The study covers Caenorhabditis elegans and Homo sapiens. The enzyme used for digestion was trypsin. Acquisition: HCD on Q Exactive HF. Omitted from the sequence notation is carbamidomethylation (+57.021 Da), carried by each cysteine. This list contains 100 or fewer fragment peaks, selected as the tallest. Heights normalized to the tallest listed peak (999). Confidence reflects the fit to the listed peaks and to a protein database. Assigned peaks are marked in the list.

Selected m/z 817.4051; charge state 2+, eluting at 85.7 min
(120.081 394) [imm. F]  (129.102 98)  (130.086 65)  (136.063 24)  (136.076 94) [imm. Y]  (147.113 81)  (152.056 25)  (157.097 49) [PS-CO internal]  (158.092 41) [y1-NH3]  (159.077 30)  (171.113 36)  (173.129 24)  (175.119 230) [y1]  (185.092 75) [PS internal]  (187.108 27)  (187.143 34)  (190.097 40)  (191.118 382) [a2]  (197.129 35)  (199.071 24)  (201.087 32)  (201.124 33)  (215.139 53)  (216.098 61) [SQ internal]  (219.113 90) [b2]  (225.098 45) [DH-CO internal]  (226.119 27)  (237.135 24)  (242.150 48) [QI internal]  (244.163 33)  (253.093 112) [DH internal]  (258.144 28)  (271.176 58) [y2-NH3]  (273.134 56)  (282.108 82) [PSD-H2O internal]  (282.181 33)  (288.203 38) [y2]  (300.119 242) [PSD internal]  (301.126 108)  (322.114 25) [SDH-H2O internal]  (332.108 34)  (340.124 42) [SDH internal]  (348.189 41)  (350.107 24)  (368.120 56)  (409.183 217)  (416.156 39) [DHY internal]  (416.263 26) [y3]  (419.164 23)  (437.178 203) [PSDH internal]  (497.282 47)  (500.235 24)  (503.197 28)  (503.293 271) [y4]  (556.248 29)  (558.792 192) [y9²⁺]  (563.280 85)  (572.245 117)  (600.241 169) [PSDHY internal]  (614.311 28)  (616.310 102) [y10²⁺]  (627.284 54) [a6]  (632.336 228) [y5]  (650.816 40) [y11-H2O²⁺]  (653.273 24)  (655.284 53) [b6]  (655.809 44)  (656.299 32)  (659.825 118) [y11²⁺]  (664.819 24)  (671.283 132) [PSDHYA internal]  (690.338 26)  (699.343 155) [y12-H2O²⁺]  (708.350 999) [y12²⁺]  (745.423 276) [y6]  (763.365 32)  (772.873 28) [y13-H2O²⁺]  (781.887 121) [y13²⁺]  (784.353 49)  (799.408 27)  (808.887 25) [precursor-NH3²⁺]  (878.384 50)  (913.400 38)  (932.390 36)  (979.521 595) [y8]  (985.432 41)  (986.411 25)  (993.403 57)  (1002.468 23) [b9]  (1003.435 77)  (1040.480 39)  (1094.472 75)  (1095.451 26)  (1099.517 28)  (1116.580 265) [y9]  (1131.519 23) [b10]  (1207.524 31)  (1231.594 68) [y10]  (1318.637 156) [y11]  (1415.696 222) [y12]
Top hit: AFPSDHYAIESQIR
Posterior probability: 99%
Molecular formula: C73H108N20O23 | Monoisotopic mass: 1632.7896 Da | Precursor mass error: +3.7 ppm | Share of listed intensity explained: 73% | Cleavages seen: 12 of 13 | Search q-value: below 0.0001 | Organism: Caenorhabditis elegans | Precursor neutral mass: 1632.796 Da | Order not fixed by the main ion series: Y7-A8